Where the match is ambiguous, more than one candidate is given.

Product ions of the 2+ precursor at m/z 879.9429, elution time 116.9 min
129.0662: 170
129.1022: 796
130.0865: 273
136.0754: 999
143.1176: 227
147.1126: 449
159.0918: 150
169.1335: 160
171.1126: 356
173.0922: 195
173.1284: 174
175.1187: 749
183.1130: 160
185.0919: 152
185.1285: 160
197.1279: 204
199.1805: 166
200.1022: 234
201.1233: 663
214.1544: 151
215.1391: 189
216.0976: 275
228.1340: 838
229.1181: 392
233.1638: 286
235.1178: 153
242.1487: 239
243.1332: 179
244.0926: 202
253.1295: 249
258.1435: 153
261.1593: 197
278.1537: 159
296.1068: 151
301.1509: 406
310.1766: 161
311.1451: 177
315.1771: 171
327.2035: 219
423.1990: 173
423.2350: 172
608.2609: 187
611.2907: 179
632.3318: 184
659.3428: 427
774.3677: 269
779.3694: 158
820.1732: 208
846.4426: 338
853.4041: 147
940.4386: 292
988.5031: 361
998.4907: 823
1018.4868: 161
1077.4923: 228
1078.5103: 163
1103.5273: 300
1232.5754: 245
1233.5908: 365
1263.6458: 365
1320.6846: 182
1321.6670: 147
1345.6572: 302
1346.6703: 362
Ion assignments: {"b(2)": 173.09, "y(1)": 175.12, "b(3)": 301.15, "y(5)": 659.34, "y(6)": 774.37, "y(8)": 988.50, "y(9)": 1103.53, "y(10)": 1232.58, "y(11)": 1345.66, "y(11) M+1": 1346.67}
Peptide candidates:
1. TAQILEDTLDEQINR [very high]
PTMs: none | Formula: C73H123N21O29 | Bonds covered: 9 of 14 | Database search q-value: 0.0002 | Measured neutral mass: 1757.871 Da

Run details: Sampled organism(s): Schistosoma mansoni. Recorded for this sample: material: male head; time: adult, 45 days after mouse infection; sex: male. Digestion of the proteins employed trypsin.